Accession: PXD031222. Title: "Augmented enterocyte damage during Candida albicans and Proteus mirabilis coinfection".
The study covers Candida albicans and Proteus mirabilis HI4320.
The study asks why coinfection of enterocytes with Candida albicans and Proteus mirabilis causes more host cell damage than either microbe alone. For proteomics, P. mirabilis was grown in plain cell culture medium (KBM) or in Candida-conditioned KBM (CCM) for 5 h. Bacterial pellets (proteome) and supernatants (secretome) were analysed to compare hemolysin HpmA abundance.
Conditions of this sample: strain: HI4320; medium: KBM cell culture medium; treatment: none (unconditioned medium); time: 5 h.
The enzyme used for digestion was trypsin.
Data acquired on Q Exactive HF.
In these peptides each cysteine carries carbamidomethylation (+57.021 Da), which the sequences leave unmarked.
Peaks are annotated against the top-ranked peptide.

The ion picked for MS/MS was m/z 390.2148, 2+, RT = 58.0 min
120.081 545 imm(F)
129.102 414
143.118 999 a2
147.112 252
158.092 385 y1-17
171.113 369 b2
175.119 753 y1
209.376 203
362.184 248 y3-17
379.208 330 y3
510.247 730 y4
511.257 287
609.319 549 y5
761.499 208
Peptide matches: {"GLVMGFR": "almost certain, 99%"}
PTMs: none
Protein: 23S rRNA (uracil(1939)-C(5))-methyltransferase RlmD (rlmD, B4EUF2)
Measured neutral mass: 778.415 Da